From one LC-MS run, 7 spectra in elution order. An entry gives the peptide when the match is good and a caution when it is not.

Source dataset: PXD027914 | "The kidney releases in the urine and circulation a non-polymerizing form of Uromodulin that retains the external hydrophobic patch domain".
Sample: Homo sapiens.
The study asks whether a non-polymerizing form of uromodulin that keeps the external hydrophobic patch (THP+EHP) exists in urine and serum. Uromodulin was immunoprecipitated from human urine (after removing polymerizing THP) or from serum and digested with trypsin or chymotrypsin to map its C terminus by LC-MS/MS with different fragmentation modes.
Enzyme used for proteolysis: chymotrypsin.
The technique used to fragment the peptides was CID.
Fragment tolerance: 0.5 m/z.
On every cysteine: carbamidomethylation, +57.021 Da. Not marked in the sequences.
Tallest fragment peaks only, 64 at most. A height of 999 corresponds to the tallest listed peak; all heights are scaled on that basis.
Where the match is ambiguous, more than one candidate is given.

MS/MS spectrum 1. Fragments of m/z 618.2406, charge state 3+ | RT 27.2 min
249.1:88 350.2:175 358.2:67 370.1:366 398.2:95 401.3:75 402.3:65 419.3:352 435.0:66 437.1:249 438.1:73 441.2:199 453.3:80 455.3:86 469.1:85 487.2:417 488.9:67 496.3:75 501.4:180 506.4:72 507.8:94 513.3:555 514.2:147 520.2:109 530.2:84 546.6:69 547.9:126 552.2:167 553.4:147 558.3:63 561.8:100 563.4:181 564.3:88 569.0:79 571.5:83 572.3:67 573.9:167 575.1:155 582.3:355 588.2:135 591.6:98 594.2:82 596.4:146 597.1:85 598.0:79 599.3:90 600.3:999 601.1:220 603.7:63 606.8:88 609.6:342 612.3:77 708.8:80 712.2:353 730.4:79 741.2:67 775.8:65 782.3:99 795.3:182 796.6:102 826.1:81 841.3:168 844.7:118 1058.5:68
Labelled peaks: y(3) +DRF 437.1 | y(4) +D 552.2 | y(5) +C 712.2 | y(6) +E 841.3 | y(7)++ +C 501.4 | y(9)++ +EG 594.2 | b(6) 795.3 | b(6)++ 398.2 | b(9)++ +GCE 571.5 | b(11)++ +CD 708.8 | b(13)+++ +DR 563.4 | prec-H2O+++ 612.3 | y(3) M+1 438.1
Potential peptides:
  TTRCFEGCECDDRF (confidence 99%)

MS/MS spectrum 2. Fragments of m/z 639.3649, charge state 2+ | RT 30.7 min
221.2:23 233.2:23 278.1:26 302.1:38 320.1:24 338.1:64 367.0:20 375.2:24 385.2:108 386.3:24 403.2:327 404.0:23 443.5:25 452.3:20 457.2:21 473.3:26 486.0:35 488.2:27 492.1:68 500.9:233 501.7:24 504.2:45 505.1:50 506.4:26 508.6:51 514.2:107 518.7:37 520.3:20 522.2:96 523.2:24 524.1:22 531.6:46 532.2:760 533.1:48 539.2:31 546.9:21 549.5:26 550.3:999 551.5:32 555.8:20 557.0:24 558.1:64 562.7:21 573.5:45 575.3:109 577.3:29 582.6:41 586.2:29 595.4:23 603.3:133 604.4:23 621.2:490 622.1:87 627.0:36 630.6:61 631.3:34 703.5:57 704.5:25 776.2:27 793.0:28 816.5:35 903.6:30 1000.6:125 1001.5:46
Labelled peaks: y(2) +TI 233.2 | y(7) 816.5 | y(8) +S 903.6 | y(9) +P 1000.6 | y(9)++ 500.9 | b(2) +YN 278.1 | b(3) +P 375.2 | b(5) or y(5) 575.3 | y(9) M+1 1001.5
Potential peptides:
  YNPSLKSRVTI (confidence 70%)
  YNPSLKSRISI (confidence 30%)
Another sequence also explains some of the peaks.

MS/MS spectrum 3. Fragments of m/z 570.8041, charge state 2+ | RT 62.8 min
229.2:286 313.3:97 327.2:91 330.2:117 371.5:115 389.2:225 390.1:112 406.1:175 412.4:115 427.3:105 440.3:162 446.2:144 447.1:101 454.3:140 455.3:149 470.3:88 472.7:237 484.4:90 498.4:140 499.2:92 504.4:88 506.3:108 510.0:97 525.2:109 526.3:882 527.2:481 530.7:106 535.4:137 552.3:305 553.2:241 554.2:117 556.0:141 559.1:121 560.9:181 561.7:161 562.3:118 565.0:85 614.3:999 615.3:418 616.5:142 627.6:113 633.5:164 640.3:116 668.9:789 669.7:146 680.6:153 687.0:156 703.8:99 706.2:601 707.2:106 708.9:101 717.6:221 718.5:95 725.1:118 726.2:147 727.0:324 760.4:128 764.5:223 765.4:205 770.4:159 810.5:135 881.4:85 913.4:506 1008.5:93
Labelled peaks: y(6) 614.3 | y(8) +PV 810.5 | b(3) +TVE 330.2 | b(4) +P 427.3 | b(5) +V 526.3 | b(10) 1008.5 | y(6) M+1 615.3
Potential peptides:
  TVEPVPEGAQL via the M+1 peak (confidence 50%)

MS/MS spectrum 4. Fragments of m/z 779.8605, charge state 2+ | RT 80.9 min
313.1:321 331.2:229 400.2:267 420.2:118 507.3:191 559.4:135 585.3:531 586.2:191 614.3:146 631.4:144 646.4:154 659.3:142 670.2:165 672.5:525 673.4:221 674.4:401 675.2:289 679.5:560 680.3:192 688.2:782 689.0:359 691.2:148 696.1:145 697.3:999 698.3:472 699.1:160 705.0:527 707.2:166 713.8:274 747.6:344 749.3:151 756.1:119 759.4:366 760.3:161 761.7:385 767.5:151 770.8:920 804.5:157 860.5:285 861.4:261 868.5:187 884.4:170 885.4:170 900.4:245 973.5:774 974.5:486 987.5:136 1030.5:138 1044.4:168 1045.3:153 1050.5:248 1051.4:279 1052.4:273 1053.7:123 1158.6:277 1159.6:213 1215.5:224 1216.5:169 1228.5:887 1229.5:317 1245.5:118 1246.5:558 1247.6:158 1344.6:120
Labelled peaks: y(2) +M(+15.99)F 313.1 | y(3) +S 400.2 | y(7) 885.4 | y(10) +ESD 1216.5 | y(11) +K 1344.6 | b(5) 559.4 | b(6) +D 674.4 | b(7) +W 860.5 | b(8) +L 973.5 | b(9) +G 1030.5 | b(11) +ES 1246.5 | b(12)++ +M(+15.99) 697.3 | a(6) 646.4 | prec-H2O++ 770.8 | b(8) M+1 974.5 | b(11) M+1 1247.6
Potential peptides:
  TIKESDWLGESM(+15.99)F (confidence 80%)
  TIKESDWLGQ(+0.98)SM(+15.99)F (confidence 10%)
Another sequence also explains some of the peaks.

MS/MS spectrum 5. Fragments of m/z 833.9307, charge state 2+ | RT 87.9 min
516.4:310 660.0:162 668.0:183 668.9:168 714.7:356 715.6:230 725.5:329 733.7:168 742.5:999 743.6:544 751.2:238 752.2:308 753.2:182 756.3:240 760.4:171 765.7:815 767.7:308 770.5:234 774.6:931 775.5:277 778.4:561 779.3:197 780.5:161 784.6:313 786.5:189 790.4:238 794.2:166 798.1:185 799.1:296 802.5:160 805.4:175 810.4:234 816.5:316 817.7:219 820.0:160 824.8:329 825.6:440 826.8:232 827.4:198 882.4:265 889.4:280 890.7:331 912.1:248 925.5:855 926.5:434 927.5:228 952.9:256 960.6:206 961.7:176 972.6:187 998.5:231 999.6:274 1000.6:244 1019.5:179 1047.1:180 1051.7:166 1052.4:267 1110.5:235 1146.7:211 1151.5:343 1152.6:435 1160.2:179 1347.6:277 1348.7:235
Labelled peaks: y(5) 516.4 | y(7) +PE 742.5 | y(8) +F 889.4 | y(9) +Y 1052.4 | y(13)++ 725.5 | y(14)++ +C 805.4 | b(7) 778.4 | b(8) +F 925.5 | b(10) +PE 1151.5 | b(12) +PV 1347.6 | b(14)++ +TV 774.6 | b(7)-H2O 760.4 | prec-H2O++ 824.8 | y(7) M+1 743.6 | b(7) M+1 779.3 | b(8) M+1 926.5 | b(12) M+1 1348.7
Potential peptides:
  GCLVKGYFPEPVTVT (confidence 99%)

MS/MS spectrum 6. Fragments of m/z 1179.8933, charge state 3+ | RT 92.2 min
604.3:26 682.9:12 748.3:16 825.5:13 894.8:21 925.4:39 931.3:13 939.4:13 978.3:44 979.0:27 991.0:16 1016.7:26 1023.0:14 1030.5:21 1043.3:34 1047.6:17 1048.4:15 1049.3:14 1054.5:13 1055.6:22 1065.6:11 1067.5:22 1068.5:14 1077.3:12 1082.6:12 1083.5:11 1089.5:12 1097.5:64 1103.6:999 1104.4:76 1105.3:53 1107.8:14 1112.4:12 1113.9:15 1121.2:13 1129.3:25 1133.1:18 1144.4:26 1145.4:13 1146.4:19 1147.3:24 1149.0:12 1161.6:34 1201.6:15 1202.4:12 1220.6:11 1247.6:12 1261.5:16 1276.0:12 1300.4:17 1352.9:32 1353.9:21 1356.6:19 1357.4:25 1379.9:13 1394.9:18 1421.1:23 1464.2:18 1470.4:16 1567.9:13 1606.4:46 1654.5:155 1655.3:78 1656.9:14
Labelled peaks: y(4) 604.3 | y(9) 1067.5 | y(27)++ 1421.1 | y(32)++ 1654.5 | y(32)+++ 1103.6 | y(9) M+1 1068.5
Potential peptides:
  TQPPSVSGAPGQRVTISCTGSSSNIGAGYDVHWY via the M+1 peak (confidence 80%)
  TQPPSVSGAPGQRVTISCTGSSSN(+0.98)IGAGYDVHWY (confidence 5%)
A deamidated peptide is hard to tell from a heavier isotope of the unmodified one.

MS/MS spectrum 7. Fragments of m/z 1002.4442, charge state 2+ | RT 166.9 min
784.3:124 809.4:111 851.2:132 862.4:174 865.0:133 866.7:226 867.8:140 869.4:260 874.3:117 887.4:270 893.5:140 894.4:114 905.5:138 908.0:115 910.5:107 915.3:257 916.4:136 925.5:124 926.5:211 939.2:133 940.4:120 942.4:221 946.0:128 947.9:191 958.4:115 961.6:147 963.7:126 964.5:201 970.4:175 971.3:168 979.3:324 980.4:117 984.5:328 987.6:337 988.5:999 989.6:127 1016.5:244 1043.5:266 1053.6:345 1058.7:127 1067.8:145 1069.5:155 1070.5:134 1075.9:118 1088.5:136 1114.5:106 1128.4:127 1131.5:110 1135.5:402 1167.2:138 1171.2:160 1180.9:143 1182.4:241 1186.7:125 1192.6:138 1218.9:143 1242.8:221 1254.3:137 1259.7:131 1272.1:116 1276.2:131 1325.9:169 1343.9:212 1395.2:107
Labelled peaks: y(8) 988.5 | y(9) +F 1135.5 | b(7) 869.4 | b(8) +F 1016.5 | y(8) M+1 989.6
Potential peptides:
  TCMITDFFPEDITVEW (confidence 60%)